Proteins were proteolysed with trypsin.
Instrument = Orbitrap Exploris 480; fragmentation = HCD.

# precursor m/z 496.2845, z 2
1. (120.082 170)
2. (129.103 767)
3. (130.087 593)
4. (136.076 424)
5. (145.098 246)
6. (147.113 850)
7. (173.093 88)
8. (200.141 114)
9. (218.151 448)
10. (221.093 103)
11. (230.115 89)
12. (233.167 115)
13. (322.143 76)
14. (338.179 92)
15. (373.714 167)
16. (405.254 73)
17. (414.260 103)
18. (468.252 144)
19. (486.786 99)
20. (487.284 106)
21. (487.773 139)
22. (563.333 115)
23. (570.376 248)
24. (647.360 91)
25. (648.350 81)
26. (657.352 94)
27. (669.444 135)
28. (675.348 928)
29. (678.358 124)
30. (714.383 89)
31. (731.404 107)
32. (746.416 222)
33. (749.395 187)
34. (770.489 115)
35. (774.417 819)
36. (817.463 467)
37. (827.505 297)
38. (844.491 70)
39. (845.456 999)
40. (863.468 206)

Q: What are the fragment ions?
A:
147.113: y(1)
218.151: y(2)
731.404: y(6)
844.491: y(7)
675.348: b(5)
338.179: b(5)^2+
774.417: b(6)
845.456: b(7)
129.103: y(1)-18
130.087: y(1)-17
200.141: y(2)-18
714.383: y(6)-17
233.167: a(2)
817.463: a(7)
487.773: precursor-17^2+
120.082: F immonium

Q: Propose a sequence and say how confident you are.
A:
1) FIREEVAK, 99%

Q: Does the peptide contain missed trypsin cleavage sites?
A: After R3; 1 in total.